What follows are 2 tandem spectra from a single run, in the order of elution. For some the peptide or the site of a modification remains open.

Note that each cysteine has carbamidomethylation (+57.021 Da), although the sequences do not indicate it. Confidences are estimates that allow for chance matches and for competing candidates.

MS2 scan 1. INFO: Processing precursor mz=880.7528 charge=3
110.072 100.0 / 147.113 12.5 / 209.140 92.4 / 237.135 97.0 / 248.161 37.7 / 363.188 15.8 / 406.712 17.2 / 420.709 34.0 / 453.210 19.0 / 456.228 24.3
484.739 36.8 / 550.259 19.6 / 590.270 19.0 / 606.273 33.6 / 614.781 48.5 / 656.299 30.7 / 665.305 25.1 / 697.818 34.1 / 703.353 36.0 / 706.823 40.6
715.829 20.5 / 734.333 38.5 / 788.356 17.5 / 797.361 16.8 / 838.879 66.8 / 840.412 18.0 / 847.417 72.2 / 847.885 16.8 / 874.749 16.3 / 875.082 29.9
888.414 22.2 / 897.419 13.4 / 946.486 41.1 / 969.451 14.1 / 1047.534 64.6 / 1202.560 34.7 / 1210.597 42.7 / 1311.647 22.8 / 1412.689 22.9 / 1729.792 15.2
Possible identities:
1) HVTDHIHAGMETTYTVLQNEDTK	near certain, 99%
Modified residues: none
Formula: C112H174N32O40S
Theoretical neutral mass: 2639.2286 Da
Matched intensity: 96%
Source protein: Ceruloplasmin (CP, P00450)
Protein's organism: Homo sapiens
Order not shown by the fragments: H1-V2, T3-D4, N19-E20
Fragment assignments:
147.113 y(1)
248.161 y(2)
363.188 y(3)
606.273 y(5)
734.333 y(6)
847.417 y(7)
946.486 y(8)
1047.534 y(9)
1210.597 y(10)
1311.647 y(11)
1412.689 y(12)
1729.792 y(15)
969.451 y(17) 2+
1202.560 y(21) 2+
237.135 b(2)
453.210 b(4)
590.270 b(5)
703.353 b(6)
840.412 b(7)
420.709 b(7) 2+
456.228 b(8) 2+
484.739 b(9) 2+
550.259 b(10) 2+
614.781 b(11) 2+
665.305 b(12) 2+
715.829 b(13) 2+
797.361 b(14) 2+
847.885 b(15) 2+
897.419 b(16) 2+
656.299 b(12)-H2O 2+
706.823 b(13)-H2O 2+
788.356 b(14)-H2O 2+
838.879 b(15)-H2O 2+
888.414 b(16)-H2O 2+
209.140 a(2)
874.749 precursor-H2O 3+
875.082 precursor-NH3 3+
110.072 Imm-H

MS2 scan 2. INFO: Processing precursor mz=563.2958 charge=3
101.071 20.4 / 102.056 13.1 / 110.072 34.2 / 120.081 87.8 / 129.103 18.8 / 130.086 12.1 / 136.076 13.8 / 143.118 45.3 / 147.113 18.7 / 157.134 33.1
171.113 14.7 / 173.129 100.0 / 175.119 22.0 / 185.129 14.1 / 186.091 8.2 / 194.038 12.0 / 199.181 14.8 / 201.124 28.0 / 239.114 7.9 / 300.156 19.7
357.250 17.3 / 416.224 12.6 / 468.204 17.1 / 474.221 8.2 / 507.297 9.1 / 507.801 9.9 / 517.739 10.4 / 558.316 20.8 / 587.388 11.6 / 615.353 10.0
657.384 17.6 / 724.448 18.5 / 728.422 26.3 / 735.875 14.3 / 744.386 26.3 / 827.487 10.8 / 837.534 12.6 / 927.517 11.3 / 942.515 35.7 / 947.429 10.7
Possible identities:
1) TVGNSNN[+0.9840]YLHLSVLR	likely, 65%
2) TVGNSN[+0.9840]NYLHLSVLR	long shot, 10%
3) TVGN[+0.9840]SNNYLHLSVLR	long shot, 10%
These differ only in where the modification sits.
Source protein: Complement C3 (C3, P01024)
Protein's organism: Homo sapiens
Fragment assignments, taking the likeliest candidate:
175.119 y(1)
587.388 y(5)
724.448 y(6)
837.534 y(7)
558.316 y(9) 2+
744.386 y(13) 2+
201.124 b(2)
735.875 y(13)-NH3 2+
173.129 a(2)
110.072 Imm-H
136.076 Imm-Y

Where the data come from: The biological source of the sample is Homo sapiens. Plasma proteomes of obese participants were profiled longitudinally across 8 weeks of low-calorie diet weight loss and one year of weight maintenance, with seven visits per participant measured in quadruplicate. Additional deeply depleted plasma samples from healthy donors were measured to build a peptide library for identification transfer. The sample: material: blood plasma. Precursor fragmentation: HCD.